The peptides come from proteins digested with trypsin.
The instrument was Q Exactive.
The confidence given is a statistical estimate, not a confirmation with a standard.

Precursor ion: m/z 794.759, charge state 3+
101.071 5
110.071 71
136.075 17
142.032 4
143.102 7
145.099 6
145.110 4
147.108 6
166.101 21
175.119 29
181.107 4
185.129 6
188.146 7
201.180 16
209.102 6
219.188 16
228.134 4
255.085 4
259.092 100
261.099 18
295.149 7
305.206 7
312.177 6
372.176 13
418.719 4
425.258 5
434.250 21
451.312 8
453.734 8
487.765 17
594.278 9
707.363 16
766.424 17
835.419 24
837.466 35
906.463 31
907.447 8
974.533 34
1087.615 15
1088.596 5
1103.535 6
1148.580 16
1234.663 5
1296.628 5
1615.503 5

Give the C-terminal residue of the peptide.
R, arginine.

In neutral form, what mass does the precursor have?
In daltons, 2381.255, from (m/z − 1.00728) × 3.

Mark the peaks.
101.071: imm Q, 110.071: imm H, 175.119: y1, 181.107: internal HA-28, 209.102: internal HA, 228.134: internal QV, 295.149: y2-17, 312.177: y2, 425.258: y3, 434.250: b1, 487.765: y8^2+, 594.278: b2, 707.363: b3, 766.424: y6, 835.419: b4, 837.466: y7, 906.463: b5, 974.533: y8, 1087.615: y9, 1148.580: b7, 1234.663: y10

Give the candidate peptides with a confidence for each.
1. [+304.2054]-EC[+57.0215]LQALEFLHANQVIHR (confidence 99%)

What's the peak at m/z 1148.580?
m/z 1148.580 is assigned as b7, that is, the first 7 residues (ECLQALE), charge 1+.

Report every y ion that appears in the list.
y1, y2, y3, y6, y7, y8, y9 and y10.